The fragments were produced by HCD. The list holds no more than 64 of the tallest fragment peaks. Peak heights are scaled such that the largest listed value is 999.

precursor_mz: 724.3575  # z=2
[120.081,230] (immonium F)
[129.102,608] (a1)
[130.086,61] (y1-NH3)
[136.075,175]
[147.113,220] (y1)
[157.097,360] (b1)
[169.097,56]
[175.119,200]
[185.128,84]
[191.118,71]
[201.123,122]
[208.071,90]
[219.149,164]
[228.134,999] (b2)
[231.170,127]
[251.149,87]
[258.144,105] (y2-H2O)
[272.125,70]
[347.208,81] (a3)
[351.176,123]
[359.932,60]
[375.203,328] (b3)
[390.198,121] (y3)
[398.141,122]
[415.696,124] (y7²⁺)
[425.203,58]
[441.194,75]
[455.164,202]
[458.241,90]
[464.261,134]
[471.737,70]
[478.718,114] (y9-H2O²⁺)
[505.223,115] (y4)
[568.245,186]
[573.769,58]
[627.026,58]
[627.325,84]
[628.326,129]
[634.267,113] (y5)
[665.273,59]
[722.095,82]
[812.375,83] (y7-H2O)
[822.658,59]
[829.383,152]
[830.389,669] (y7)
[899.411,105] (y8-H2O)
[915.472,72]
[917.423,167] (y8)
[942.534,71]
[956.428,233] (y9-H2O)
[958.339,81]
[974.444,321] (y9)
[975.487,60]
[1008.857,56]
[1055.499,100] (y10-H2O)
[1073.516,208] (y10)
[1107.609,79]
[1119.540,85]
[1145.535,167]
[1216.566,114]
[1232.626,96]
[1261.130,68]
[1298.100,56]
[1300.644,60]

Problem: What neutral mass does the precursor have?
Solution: Take the m/z, subtract 1.00728, multiply what remains by 2, and you get 1446.700 Da.

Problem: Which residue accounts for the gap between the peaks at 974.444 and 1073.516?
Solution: Gap 99.072: valine (V), residue mass 99.068.

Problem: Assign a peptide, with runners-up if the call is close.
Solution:
* [Carbamyl]-IAFVGSPVEDNEK (confidence 0.99)

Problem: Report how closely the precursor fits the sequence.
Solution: The theoretical m/z is 724.3568, which gives an error of +0.9 ppm.